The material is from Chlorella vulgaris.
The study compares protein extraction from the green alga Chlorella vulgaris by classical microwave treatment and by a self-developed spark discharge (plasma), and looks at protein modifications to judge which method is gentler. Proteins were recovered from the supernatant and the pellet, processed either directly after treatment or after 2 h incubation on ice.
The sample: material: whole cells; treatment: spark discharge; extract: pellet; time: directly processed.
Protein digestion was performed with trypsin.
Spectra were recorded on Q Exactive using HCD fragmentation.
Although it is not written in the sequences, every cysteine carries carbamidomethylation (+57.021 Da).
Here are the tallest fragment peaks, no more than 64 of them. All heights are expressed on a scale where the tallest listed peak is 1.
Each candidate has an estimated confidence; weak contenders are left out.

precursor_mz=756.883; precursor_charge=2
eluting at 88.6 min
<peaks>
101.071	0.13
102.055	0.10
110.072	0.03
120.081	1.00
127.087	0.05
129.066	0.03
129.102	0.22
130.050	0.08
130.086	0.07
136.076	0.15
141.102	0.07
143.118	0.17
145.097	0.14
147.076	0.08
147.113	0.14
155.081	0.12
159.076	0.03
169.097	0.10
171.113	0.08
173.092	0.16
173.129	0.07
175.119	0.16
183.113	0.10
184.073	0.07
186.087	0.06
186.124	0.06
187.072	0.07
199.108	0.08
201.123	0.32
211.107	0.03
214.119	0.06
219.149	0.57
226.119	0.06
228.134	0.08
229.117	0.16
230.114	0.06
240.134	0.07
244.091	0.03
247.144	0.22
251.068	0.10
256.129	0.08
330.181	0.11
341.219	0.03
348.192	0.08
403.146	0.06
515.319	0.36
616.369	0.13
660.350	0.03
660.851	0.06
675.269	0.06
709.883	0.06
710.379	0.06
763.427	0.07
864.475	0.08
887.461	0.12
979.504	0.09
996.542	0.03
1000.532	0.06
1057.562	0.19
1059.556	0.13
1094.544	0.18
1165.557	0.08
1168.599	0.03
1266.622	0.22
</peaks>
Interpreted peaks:
  147.113 y1+ +K
  515.319 y5+
  616.369 y6+ +T
  763.427 y7+ +F
  864.475 y8+ +T
  979.504 y9+ +D
  1094.544 y10+ +D
  1165.557 y11+ +A
  1266.622 y12+ +T
  247.144 b2+ +FV
  348.192 b3+ +T
  129.102 y1-H2O+
  130.086 y1-NH3+
  330.181 b3-H2O+
  219.149 a2+
  143.118 int GL-CO
  145.097 int TA-CO
  155.081 int TA-H2O
  159.076 int TG
  171.113 int GL
  173.092 int TA
  173.129 int VT-CO
  183.113 int VT-H2O
  187.072 int AD
  199.108 int TP
  201.123 int VT
  256.129 int PTG
  403.146 int TADD
  120.081 immonium F
Matches:
#1 FVTADDTFTPTGLK	very high, 99%
Mods: none
Chemical formula: C69H105N15O23
Share of listed intensity explained: 65%
Species: Chlorella vulgaris